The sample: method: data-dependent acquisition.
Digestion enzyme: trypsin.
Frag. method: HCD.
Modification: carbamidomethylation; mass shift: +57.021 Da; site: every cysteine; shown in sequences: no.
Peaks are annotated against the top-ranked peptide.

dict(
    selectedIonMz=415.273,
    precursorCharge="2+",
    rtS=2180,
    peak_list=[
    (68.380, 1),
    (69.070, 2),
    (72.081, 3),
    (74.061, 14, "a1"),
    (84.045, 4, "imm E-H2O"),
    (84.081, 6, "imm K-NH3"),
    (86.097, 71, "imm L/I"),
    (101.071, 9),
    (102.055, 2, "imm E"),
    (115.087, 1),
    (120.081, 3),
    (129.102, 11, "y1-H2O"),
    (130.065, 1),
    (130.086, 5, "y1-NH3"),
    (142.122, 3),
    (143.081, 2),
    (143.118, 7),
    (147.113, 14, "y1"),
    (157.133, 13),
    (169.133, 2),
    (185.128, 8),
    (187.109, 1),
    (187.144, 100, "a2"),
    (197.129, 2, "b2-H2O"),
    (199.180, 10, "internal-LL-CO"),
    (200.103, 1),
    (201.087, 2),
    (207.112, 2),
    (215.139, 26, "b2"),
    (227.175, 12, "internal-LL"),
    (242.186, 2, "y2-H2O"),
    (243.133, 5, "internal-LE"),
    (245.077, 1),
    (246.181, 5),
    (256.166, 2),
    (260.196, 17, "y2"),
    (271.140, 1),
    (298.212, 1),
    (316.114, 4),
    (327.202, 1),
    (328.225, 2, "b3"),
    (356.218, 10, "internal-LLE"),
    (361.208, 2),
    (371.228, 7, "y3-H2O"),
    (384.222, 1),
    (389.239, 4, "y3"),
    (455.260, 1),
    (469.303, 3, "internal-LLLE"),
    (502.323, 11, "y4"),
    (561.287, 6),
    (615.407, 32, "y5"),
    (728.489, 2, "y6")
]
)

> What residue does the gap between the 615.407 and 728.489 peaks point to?
Delta = 113.082; match: leucine or isoleucine (L/I) (residue mass 113.084).

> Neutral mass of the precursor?
That works out to 828.531 Da: (m/z − 1.00728) × 2.

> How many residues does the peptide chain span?
7 residues in total.

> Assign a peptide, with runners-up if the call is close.
TLLLELK (secure)

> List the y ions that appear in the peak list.
y1, y2, y3, y4, y5 and y6.

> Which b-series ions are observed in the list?
b2 and b3.

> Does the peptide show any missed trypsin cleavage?
None present.